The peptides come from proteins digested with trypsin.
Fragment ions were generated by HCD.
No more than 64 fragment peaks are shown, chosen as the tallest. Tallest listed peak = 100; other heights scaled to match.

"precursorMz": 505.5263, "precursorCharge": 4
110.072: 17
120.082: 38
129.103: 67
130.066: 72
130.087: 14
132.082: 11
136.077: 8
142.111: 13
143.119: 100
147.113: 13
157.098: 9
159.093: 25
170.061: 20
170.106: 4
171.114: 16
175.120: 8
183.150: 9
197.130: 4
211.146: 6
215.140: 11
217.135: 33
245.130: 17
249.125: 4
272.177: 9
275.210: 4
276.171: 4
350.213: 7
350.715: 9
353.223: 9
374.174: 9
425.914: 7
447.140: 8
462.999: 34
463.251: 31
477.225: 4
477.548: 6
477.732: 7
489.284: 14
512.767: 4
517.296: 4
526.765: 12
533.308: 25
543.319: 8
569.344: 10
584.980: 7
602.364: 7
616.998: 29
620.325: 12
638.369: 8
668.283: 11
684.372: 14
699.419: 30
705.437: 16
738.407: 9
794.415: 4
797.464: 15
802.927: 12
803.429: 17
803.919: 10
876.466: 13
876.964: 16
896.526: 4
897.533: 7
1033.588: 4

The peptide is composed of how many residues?
Peptide length = 17 residues.

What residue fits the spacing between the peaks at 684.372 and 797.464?
Measured gap 113.092 versus residue mass 113.084: a match to leucine or isoleucine (L/I).

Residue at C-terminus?
K = lysine.

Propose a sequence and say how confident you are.
GLPFEAENKHVIDFFKK
Match confidence: very high

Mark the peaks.
147.11,y1+
275.21,y2+
569.34,y4+
684.37,y5+
797.46,y6+
896.53,y7+
1033.59,y8+
517.30,y8++
638.37,y10++
425.91,y10+++
738.41,y12++
802.93,y13++
876.47,y14++
617.00,y15+++
463.00,y15++++
171.11,b2+
129.10,y1-H2O+
130.09,y1-NH3+
794.42,y13-NH3++
143.12,a2+
374.17,PFE internal
110.07,H immonium
120.08,F immonium
463.25,y15++++ 13C
803.43,y13++ 13C
876.96,y14++ 13C